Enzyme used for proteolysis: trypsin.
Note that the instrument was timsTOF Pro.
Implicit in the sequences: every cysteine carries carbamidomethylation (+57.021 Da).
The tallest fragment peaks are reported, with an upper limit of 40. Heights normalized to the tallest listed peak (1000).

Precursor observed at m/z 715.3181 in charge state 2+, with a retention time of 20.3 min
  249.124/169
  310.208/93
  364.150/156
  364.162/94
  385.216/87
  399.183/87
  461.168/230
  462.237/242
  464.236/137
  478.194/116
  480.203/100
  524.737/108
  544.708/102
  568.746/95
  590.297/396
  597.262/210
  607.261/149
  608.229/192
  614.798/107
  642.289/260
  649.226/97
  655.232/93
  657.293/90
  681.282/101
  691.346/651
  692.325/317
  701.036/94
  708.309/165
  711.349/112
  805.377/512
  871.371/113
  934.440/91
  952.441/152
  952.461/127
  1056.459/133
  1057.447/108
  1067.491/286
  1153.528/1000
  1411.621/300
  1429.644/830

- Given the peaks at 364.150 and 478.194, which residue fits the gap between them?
  Gap 114.044: asparagine (N), residue mass 114.043.

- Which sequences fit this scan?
  #1 FESNFNTQATN[Deamidated]R - 0.90

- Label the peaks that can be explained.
  462.237 is y4; 590.297 is y5; 691.346 is y6; 805.377 is y7; 952.441 is y8; 1153.528 is y10; 364.150 is b3; 478.194 is b4; 934.440 is y8-H2O; 524.737 is y9-H2O++; 568.746 is y10-NH3++; 461.168 is b4-NH3; 607.261 is b5-H2O; 608.229 is b5-NH3; 249.124 is a2; 1429.644 is precursor

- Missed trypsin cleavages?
  None.

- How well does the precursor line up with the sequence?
  Expected m/z 715.3208; deviation -3.7 ppm.

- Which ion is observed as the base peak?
  At m/z 1153.528 the ion is y10, which denotes the last 10 residues (SNFNTQATNR), charge 1+.